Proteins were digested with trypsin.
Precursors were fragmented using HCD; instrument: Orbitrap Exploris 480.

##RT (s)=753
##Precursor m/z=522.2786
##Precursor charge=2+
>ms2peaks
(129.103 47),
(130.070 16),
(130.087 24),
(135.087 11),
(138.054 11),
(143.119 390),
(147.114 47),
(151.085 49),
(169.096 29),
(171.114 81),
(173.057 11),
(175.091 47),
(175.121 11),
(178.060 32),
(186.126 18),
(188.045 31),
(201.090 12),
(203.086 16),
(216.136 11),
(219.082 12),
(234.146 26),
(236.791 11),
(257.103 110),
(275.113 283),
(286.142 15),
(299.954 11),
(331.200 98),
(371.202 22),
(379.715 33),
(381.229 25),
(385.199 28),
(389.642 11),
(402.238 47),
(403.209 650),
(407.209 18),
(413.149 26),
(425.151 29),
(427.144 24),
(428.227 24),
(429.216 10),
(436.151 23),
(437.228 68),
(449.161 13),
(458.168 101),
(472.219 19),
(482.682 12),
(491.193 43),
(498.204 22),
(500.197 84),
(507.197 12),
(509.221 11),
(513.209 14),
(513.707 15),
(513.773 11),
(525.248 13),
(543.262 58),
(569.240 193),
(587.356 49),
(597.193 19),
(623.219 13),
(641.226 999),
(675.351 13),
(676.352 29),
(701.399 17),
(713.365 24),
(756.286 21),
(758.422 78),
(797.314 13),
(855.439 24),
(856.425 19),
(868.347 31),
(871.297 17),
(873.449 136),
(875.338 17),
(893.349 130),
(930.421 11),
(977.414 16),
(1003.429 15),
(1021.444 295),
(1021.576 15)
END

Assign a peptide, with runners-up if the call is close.
GIDGNGKAPSK
Probability correct: 99%

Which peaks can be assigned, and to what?
147.114: y1; 234.146: y2; 331.200: y3; 402.238: y4; 587.356: y6; 701.399: y7; 758.422: y8; 379.715: y8(2+); 873.449: y9; 437.228: y9(2+); 171.114: b2; 286.142: b3; 713.365: b8; 129.103: y1-18; 130.087: y1-17; 216.136: y2-18; 371.202: y8-17(2+); 855.439: y9-18; 856.425: y9-17; 428.227: y9-18(2+); 143.119: a2; 513.773: parent-17(2+)

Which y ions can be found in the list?
y1, y2, y3, y4, y6, y7, y8 and y9.

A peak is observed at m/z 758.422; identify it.
Assignment for m/z 758.422: y8, i.e. the last 8 residues (GNGKAPSK), charge 1+.

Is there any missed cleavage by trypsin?
The missed-cleavage count is 1, with no cut after K7.